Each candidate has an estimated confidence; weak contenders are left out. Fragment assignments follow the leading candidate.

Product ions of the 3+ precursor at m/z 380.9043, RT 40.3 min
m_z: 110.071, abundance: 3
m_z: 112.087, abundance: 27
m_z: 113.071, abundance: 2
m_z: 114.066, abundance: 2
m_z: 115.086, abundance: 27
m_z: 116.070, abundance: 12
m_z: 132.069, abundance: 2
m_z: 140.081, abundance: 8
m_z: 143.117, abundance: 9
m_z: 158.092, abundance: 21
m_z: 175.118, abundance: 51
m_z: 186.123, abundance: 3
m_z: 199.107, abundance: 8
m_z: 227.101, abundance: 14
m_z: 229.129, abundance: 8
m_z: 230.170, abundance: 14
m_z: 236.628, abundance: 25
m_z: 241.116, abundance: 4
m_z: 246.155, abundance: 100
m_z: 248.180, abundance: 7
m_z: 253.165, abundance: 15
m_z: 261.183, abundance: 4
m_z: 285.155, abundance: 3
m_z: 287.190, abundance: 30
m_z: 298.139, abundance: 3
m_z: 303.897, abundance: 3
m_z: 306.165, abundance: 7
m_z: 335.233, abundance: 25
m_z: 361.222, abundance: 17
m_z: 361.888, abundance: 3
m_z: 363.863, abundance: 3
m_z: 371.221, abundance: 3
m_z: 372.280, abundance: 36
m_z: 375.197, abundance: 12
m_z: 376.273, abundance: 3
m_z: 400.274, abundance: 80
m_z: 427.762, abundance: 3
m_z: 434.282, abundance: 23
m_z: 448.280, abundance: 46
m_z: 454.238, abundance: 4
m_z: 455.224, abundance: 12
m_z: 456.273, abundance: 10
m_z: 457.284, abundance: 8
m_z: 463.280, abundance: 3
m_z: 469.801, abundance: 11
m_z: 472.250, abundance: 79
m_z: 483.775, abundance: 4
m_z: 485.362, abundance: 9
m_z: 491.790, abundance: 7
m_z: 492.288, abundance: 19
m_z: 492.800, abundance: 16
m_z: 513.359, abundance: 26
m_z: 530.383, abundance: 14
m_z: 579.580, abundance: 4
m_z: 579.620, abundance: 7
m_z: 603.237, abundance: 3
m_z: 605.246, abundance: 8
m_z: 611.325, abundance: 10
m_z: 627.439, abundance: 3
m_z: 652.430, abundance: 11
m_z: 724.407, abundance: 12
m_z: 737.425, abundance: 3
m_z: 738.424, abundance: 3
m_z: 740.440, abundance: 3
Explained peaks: 175.118 y1, 246.155 y2, 375.197 y3, 472.250 y4, 236.628 y4²⁺, 371.221 y6²⁺, 427.762 y7²⁺, 287.190 b1, 400.274 b2, 513.359 b3, 335.233 b4²⁺, 448.280 b6²⁺, 158.092 y1-NH3, 229.129 y2-NH3, 454.238 y4-H2O, 455.224 y4-NH3, 611.325 y5-NH3, 306.165 y5-NH3²⁺, 724.407 y6-NH3, 652.430 b4-NH3, 372.280 a2, 485.362 a3, 199.107 int PE-CO, 227.101 int PE, 298.139 int PEA, 112.087 imm. R-NH3, 230.170 whole tag
Best candidate: [+229.1629]-GLLRPEAR, probability 99%
PTMs: a TMT 6/10/11-plex tag on the N-terminus
Molecular formula: C47[13C]4H90N15[15N]O13
Calculated mass: 1139.6978 Da
Backbone bonds with an ion: 7 of 7
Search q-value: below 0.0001
Protein match: TBC1 domain family member 20 (Tbc1d20, Q9D9I4)
Position in protein: 346-353
Organism: Mus musculus

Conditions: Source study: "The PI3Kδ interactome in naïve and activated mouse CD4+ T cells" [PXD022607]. Taxon: Mus musculus. The sample: material: CD4+ T cell blasts; extract: streptavidin affinity purification; mixed: p110δ-AviTag vs control pull-down, unstimulated vs TCR-stimulated. The digestion used trypsin. Instrument: Q Exactive Plus; fragmentation: HCD.